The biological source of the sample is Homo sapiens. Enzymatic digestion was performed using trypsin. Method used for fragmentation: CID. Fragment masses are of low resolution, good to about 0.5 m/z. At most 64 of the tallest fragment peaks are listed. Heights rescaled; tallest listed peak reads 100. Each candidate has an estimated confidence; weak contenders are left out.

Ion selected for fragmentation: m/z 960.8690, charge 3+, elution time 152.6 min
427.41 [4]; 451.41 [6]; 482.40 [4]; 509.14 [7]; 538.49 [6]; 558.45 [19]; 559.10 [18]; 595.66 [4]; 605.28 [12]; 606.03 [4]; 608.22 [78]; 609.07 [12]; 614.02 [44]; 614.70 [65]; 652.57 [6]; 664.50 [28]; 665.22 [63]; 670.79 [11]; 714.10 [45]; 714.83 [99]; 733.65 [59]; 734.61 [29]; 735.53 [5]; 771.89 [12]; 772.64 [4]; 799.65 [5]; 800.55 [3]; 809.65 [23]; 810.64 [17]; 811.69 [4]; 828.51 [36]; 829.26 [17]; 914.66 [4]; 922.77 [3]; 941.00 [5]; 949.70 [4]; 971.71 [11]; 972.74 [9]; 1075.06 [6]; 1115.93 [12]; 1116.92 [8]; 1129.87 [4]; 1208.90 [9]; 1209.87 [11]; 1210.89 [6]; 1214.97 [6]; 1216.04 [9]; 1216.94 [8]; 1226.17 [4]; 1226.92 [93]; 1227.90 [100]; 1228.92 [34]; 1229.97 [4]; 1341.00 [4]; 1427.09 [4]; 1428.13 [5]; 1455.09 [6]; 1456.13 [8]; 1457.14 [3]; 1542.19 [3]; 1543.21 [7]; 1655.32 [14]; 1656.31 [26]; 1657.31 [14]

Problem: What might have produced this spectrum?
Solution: (+304.21)-SDLIPEGVVLVDIPGTGDFNSK(+304.21), probability 99%

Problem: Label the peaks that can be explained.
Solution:
  451.41 y1
  538.49 y2
  652.57 y3
  799.65 y4
  914.66 y5
  971.71 y6
  1129.87 y8
  1226.92 y9
  614.02 y9^2
  670.79 y10^2
  1455.09 y11
  1075.06 y18^2
  733.65 b4
  1115.93 b8
  1214.97 b9
  608.22 b9^2
  1427.09 b11
  714.10 b11^2
  1542.19 b12
  771.89 b12^2
  1655.32 b13
  1216.04 b21^2
  1208.90 y9-H2O
  1209.87 y9-NH3
  734.61 b4 iso1
  972.74 y6 iso1
  1116.92 b8 iso1
  1210.89 y9-NH3 iso1

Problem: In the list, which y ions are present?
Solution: y1, y2, y3, y4, y5, y6, y8, y9, y10, y11 and y18.

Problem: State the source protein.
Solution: Nuclear GTPase SLIP-GC (NUGGC, Q68CJ6), residues 279 to 300.